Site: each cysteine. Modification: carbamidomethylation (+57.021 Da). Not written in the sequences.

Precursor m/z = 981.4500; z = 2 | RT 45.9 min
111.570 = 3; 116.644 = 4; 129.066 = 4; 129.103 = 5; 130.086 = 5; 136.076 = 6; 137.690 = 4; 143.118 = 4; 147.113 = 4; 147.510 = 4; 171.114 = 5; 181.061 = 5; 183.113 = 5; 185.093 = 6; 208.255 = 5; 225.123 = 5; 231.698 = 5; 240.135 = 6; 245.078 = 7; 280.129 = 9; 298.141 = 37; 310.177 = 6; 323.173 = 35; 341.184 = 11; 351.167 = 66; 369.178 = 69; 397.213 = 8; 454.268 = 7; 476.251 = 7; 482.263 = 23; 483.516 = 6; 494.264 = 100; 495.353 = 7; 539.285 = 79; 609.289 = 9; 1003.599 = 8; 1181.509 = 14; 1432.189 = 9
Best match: [-17.0265]-QVSALGLEAQEDEDPSYK (prob. 0.90)
Modified residues: cyclisation to pyroglutamate on the N-terminus
Molecular formula: C84H128N20O34
Calculated monoisotopic mass: 1960.8902 Da
Matched intensity: 82%
Backbone bonds with an ion: 10 of 17
Measured neutral mass: 1960.885 Da
What each peak is: {"y_4": 494.264, "b_6": 539.285, "b_4": 369.178, "b_4-H2O": 351.167, "b_3": 298.141, "b_5": 482.263, "y_10": 1181.509, "a_4": 341.184, "y_5": 609.289, "b_3-H2O": 280.129, "y_3": 397.213, "y_4-H2O": 476.251, "a_5": 454.268, "int(ED)": 245.078, "y_2": 310.177, "immonium Y": 136.076, "int(PS)": 185.093, "y_1-NH3": 130.086, "y_1-H2O": 129.103, "a_2": 183.113, "int(LG)": 171.114, "y_1": 147.113, "int(LG-CO)": 143.118}

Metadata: The sample was taken from Homo sapiens. The fragmentation method was HCD.